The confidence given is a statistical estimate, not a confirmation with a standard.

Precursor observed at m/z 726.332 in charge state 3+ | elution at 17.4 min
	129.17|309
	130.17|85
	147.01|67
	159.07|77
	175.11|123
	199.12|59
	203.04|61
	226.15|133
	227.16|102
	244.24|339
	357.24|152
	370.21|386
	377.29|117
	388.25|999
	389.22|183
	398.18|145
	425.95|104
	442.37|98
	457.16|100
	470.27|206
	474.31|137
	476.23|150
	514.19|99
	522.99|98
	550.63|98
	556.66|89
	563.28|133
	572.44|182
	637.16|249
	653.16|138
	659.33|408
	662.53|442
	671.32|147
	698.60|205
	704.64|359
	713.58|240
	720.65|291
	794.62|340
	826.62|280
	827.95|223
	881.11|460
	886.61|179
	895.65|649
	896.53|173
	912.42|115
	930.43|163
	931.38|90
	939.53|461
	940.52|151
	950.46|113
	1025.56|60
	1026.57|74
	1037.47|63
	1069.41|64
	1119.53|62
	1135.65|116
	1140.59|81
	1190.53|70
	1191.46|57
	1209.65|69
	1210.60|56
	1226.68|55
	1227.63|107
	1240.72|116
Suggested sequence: SDPYHATTGPLSPSKDC[Dioxidation]GSPK - 0.90
Molecular formula: C91H141N25O35S
Monoisotopic mass: 2175.9743 Da
Matched intensity: 54%
Species: Mus musculus
Measured neutral mass: 2175.974 Da
Residues whose order the peaks leave open: S1-D2, Y4-A6, T7-G9, P10-L11, S14-D16, G18-S19
What each peak is: 388.25 y4; 895.65 b17++; 939.53 y18++; 662.53 b13++; 659.33 y19+++; 370.21 y4-H2O; 244.24 y2; 129.17 y1-H2O; 720.65 p-H2O+++; 827.95 b16++; 389.22 y4 isotope; 886.61 b17-H2O++; 930.43 b9; 671.32 b6; 226.15 y2-H2O; 175.11 a2; 912.42 b9-H2O; 950.46 y9; 1227.63 b12; 514.19 b10++ or b15+++; 931.38 b9 isotope; 1140.59 b11; 1209.65 b12-H2O; 147.01 y1; 1037.47 y10; 203.04 b2; 1210.60 b12-H2O isotope

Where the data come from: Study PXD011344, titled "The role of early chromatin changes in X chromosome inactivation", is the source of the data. Sample: Mus musculus. Conditions of this sample: strain: TX1072 female embryonic stem cell line or derived clone; material: embryonic stem cell nuclear extract; extract: anti-FLAG immunoprecipitation, on-bead digest. Protein digestion was performed with trypsin. The fragmentation method was HCD, and the measurements were made on Orbitrap Fusion. Fragment tolerance: 0.5 m/z.